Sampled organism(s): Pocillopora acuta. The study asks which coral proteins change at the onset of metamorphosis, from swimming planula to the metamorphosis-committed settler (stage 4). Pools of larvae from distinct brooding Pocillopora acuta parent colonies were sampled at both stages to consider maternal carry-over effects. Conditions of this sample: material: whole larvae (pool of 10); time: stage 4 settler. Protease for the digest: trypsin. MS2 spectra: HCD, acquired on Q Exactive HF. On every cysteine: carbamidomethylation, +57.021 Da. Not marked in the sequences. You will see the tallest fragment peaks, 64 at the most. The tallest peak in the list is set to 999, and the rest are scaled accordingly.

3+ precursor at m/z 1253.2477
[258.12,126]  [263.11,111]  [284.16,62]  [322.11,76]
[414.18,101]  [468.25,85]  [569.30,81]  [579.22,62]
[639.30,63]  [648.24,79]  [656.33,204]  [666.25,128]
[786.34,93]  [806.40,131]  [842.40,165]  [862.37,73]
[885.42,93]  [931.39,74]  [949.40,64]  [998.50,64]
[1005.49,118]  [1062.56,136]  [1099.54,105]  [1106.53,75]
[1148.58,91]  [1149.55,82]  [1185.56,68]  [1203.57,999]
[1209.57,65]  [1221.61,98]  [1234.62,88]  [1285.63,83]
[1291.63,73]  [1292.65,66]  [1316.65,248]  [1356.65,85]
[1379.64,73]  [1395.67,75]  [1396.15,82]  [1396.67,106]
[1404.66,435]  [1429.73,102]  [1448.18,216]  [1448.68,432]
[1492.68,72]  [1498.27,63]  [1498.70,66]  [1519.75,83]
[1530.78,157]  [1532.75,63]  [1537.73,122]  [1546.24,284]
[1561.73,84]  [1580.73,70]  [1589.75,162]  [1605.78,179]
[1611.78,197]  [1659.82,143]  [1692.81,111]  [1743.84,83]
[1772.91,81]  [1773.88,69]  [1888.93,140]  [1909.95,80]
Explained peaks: no ion series assigned
Potential peptides: unassigned
Neutral mass: 3756.721 Da